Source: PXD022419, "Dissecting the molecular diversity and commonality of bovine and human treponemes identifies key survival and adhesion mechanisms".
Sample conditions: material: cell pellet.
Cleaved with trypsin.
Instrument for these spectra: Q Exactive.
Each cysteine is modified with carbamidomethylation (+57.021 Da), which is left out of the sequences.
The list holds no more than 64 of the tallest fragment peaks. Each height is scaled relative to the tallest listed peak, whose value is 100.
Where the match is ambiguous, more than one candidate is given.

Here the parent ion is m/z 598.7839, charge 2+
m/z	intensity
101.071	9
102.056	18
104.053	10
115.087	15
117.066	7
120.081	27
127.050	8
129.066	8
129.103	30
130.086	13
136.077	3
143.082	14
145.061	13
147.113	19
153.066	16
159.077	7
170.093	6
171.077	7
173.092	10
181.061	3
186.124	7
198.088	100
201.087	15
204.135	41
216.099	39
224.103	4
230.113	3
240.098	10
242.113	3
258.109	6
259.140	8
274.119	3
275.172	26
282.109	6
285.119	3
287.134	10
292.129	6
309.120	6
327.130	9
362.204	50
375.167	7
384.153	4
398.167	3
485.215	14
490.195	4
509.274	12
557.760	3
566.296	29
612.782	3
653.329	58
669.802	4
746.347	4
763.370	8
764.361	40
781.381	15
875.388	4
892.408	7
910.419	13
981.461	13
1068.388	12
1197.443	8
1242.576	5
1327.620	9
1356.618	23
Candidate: GSAAEQSGFSAGK - 99%
Calculated monoisotopic mass: 1195.5469 Da | Share of listed intensity explained: 80% | Backbone bonds with an ion: 11 of 12 | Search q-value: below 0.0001 | Neutral mass: 1195.553 Da
Identified fragments:
101.071,imm(Q)
102.056,imm(E)
115.087,internal-AA-CO
117.066,a2
120.081,imm(F)
127.050,b2-H2O
129.066,internal-AG
129.103,y1-H2O
130.086,y1-NH3
143.082,internal-AA
145.061,b2
147.113,y1
159.077,internal-SA
173.092,internal-AE-CO
186.124,y2-H2O
198.088,b3-H2O
201.087,internal-AE
204.135,y2
216.099,b3
230.113,internal-SAA
240.098,internal-EQ-H2O
258.109,internal-EQ
259.140,a4
274.119,internal-SGF-H2O
275.172,y3
287.134,b4
292.129,internal-SGF
362.204,y4
398.167,b5-H2O
509.274,y5
566.296,y6
653.329,y7
763.370,y8-H2O
764.361,y8-NH3
781.381,y8
892.408,y9-H2O
910.419,y9
981.461,y10